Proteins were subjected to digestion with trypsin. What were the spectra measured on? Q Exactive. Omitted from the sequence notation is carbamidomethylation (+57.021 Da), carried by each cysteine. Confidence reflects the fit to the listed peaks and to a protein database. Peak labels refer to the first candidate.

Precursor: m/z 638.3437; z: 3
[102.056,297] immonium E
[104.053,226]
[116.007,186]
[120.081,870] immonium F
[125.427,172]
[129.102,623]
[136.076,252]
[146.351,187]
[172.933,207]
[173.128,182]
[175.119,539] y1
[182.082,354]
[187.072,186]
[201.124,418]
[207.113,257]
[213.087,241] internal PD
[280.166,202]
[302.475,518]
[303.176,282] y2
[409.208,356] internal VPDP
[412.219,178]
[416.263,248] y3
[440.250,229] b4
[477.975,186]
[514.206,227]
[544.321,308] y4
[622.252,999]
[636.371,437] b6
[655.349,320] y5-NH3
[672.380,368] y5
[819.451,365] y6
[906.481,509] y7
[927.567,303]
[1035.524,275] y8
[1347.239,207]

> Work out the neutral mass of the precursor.
Subtract 1.00728 from the m/z and multiply the result by 3: 1912.009 Da.

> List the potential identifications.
{"KVPDPVLEESFQQLQR": "99%"}

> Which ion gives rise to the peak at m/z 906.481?
The peak at m/z 906.481 is y7: the last 7 residues (SFQQLQR), charge 1+.

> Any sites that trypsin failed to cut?
1 missed, following K1.

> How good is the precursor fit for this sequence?
Theoretical m/z = 638.3424, thus error = +2.0 ppm.

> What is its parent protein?
Periplakin (PPL, O60437), residues 940 to 955.